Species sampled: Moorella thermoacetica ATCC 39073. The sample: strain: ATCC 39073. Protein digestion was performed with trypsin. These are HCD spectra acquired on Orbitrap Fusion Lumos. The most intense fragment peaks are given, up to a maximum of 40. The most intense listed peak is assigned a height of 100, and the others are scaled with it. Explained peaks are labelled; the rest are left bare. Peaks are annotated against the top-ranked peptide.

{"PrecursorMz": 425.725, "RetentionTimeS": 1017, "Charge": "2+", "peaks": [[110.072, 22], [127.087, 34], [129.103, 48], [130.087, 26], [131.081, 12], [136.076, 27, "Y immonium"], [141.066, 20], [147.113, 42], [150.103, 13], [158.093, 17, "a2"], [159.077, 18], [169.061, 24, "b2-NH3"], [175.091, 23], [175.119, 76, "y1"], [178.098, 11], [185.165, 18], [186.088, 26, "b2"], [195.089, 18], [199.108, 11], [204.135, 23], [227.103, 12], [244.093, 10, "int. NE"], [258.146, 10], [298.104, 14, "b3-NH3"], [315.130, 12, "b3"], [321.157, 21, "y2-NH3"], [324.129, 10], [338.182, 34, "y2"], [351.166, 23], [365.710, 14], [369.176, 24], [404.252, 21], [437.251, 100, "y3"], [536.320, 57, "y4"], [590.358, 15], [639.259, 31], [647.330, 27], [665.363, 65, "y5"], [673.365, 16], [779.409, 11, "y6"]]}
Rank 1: ANEVVYR - 99%
Chemical formula: C37H59N11O12 | Calculated mass: 849.4345 Da | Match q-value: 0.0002 | Cleavage: one end was not made by the enzyme | Order taken from the database: none